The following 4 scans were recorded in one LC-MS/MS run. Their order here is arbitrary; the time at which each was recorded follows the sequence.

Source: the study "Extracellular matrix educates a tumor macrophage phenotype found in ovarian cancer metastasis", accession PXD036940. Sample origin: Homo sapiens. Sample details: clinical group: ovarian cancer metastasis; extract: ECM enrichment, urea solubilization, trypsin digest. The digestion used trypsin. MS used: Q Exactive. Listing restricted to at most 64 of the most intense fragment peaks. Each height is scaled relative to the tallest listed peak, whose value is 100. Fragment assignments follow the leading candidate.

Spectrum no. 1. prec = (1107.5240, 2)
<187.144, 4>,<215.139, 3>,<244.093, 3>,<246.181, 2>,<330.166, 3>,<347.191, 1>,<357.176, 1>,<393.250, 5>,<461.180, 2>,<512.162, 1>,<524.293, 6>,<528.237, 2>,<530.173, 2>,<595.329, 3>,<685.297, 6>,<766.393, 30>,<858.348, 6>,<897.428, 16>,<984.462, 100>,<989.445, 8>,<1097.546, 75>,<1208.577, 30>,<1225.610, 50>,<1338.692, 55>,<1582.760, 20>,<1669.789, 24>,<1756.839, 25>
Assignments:
* 246.18 = y2
* 393.25 = y3
* 524.29 = y4
* 595.33 = y5
* 766.39 = y7
* 897.43 = y8
* 984.46 = y9
* 1097.55 = y10
* 1225.61 = y11
* 1338.69 = y12
* 1582.76 = y14
* 1669.79 = y15
* 1756.84 = y16
* 215.14 = b2
* 330.17 = b3
* 989.45 = b9
* 1208.58 = y11-NH3
* 528.24 = b5-NH3
* 858.35 = b8-H2O
* 187.14 = a2
* 244.09 = int(N(+0.98)Q)
* 357.18 = int(LN(+0.98)Q)
Sequences that fit:
1. TLN(+0.98)QSSDELQLSMGNAMFVK | 98%
Retention time: 100.0 min

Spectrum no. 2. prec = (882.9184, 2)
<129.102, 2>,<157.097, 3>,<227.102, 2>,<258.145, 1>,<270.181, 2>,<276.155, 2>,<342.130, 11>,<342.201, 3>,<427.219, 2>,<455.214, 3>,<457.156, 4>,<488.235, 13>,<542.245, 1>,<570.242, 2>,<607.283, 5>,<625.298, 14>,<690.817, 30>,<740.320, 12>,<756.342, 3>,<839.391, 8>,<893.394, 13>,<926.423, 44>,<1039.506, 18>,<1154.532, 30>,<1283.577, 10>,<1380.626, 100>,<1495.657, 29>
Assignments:
* 276.16 = y2
* 488.24 = y4
* 625.30 = y5
* 740.32 = y6
* 839.39 = y7
* 926.42 = y8
* 1039.51 = y9
* 1154.53 = y10
* 1283.58 = y11
* 1380.63 = y12
* 690.82 = y12++
* 1495.66 = y13
* 157.10 = b1
* 270.18 = b2
* 258.15 = y2-H2O
* 607.28 = y5-H2O
* 129.10 = a1
* 227.10 = int(PE)
* 342.13 = int(DPE)
* 455.21 = int(LDPE)
* 457.16 = int(DPED)
* 542.25 = int(PEDIS)
Sequences that fit:
1. (+43.01)-LLDPEDISVDHPDEK | 85%
Retention time: 91.3 min

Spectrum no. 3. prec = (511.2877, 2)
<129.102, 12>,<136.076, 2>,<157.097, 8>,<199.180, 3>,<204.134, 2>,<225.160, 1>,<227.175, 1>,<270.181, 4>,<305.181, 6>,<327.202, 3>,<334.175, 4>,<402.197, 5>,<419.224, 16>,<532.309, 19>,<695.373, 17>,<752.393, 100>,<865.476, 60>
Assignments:
* 204.13 = y2
* 305.18 = y3
* 419.22 = y4
* 532.31 = y5
* 695.37 = y6
* 752.39 = y7
* 865.48 = y8
* 157.10 = b1
* 270.18 = b2
* 327.20 = b3
* 402.20 = y4-NH3
* 129.10 = a1
* 334.18 = int(LGY)
* 136.08 = imm Y
Sequences that fit:
1. (+43.01)-ILGYINTGK | 85%
Retention time: 107.1 min

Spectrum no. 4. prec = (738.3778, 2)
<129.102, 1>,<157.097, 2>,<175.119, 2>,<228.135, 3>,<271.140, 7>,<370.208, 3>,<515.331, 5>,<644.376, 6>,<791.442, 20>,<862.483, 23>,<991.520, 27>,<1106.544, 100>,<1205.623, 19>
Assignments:
* 175.12 = y1
* 515.33 = y4
* 644.38 = y5
* 791.44 = y6
* 862.48 = y7
* 991.52 = y8
* 1106.54 = y9
* 1205.62 = y10
* 157.10 = b1
* 271.14 = b2
* 370.21 = b3
* 129.10 = a1
Sequences that fit:
1. (+43.01)-LNVDEAFEQLVR | 85%
Retention time: 130.2 min